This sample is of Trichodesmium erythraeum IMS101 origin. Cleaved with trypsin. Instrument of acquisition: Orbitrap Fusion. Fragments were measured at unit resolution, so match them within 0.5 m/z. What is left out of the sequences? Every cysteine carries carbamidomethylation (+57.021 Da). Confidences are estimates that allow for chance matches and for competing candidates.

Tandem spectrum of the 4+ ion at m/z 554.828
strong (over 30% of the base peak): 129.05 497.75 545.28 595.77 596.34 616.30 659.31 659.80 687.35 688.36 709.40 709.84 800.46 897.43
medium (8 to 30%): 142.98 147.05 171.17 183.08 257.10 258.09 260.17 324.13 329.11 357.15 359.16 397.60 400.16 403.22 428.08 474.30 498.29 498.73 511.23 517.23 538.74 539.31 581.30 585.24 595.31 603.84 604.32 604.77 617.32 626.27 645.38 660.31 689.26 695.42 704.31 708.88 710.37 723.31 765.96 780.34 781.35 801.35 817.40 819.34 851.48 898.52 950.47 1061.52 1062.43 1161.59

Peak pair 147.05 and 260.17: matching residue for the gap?
The difference is 113.12, which corresponds to leucine or isoleucine (L/I), residue mass 113.08.

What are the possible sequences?
KKPIAALCHGLQVLAAADVLK
Posterior probability: 99%

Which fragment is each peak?
y1-H2O or b2++ at 129.05, y1 at 147.05, b2 at 257.10, y2 at 260.17, y3 at 359.16, y4 at 474.30, b10++ at 538.74, y5 at 545.28, b11++ at 595.77, y6 at 616.30, y6 13C at 617.32, b12++ at 659.80, y7 at 687.35, y7 13C at 688.36, b13++ at 709.40, y8 at 800.46

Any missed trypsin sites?
The missed-cleavage count is 1, with no cut after K1.

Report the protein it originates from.
Intracellular protease, PfpI family (Tery_2424, Q112D3), residues 115 to 135.

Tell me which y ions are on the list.
y1, y2, y3, y4, y5, y6, y7 and y8.